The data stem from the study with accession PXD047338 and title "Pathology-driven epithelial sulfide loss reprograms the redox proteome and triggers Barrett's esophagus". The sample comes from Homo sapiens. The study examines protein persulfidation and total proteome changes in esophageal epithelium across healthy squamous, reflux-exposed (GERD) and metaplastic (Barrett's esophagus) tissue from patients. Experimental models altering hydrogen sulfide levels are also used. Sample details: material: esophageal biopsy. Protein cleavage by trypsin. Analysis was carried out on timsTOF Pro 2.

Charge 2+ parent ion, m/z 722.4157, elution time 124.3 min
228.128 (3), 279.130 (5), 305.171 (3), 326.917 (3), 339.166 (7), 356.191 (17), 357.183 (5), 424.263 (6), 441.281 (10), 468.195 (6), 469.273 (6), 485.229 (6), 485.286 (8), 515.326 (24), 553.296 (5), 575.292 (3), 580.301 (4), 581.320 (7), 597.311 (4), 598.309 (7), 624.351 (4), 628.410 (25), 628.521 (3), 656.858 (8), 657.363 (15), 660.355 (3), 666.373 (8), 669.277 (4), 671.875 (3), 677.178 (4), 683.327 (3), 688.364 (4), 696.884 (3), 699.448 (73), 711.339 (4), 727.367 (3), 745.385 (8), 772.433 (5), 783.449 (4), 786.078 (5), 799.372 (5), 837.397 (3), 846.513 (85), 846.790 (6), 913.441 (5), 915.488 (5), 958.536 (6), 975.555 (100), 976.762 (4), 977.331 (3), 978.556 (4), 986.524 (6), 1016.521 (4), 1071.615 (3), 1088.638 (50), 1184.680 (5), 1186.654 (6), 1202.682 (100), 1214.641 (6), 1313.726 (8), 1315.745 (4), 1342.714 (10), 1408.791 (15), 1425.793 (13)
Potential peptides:
* LQNLEFALNLLR, confident, 99%
Calculated mass: 1442.8245 Da; Precursor mass error: -5.3 ppm; Share of listed intensity explained: 70%; Protein match: Periplakin (PPL, O60437); Location: 857-868; Organism: Homo sapiens; Order taken from the database: L1-Q2, N9-R12
Interpreted peaks:
m/z 339.17: b3-NH3
m/z 356.19: b3
m/z 441.28: a4
m/z 469.27: b4
m/z 485.23: internal-QNLE
m/z 515.33: y4
m/z 580.30: b5-H2O
m/z 598.31: b5
m/z 628.41: y5
m/z 657.36: y11-NH3++
m/z 699.45: y6
m/z 727.37: b6-H2O
m/z 745.39: b6
m/z 846.51: y7
m/z 958.54: y8-NH3
m/z 975.56: y8
m/z 1071.62: y9-NH3
m/z 1088.64: y9
m/z 1184.68: y10-H2O
m/z 1202.68: y10